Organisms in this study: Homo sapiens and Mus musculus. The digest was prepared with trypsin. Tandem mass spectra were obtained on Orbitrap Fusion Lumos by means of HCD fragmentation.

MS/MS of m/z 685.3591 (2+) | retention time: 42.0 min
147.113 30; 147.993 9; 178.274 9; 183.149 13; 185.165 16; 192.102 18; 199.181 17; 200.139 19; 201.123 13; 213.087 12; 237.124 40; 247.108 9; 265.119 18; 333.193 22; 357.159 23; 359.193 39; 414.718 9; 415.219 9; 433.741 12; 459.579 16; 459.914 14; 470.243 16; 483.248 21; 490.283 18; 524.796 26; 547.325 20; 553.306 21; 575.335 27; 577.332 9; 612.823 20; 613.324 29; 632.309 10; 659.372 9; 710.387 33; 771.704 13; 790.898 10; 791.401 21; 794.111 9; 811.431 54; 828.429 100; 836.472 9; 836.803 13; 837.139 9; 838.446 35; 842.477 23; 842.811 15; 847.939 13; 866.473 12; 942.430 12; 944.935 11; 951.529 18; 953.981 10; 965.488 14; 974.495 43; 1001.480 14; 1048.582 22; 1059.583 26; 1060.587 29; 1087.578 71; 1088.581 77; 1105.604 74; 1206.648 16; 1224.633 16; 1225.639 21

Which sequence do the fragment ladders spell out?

The uncharged mass of the precursor at m/z 685.3591 (2+) is 1368.704 Da.

In the y series, reading runs from the C-terminus and begins at water plus a proton (19.018):
y1 147.113: +128.095 = K
y2 333.193: +186.080 = W
y4 547.325: +214.132 = a gap, perhaps L/I + T
y5 710.387: +163.062 = Y
y6 838.446: +128.059 = Q
y7 951.529: +113.083 = L/I
y8 1048.582: +97.053 = P
y9 1105.604: +57.022 = G
y10 1206.648: +101.044 = T
Final y -> MH+: 163.06 = Y

That gives YTGPLQY{214.132}WK; these steps do not settle the rest. L is written for L/I.

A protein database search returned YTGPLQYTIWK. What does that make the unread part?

214.132 Da is TI, whose residues add up to 214.132.
Its calculated mass is 1368.708 Da, and the precursor gives 1368.704.

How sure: 0.99
Ions assigned: y9-NH3 (1088.581), y9 (1105.604), a2 (237.124), y6 (838.446), y5 (710.387), y1 (147.113), y8++ (524.796), y2 (333.193), y8 (1048.582), y9++ (553.306), y4 (547.325), y7 (951.529), b2 (265.119), y10 (1206.648), b2-H2O (247.108)
Probable second peptide in the scan: RPIELSDYIHPVC[Carbamidomethyl]LPDK, 3+, precursor 684.69. Ions: y3 (359.193), y5 (632.309), b7 (811.431), y7 (828.429), y8 (965.488), b8 (974.495), b9 (1087.578), b10 (1224.633)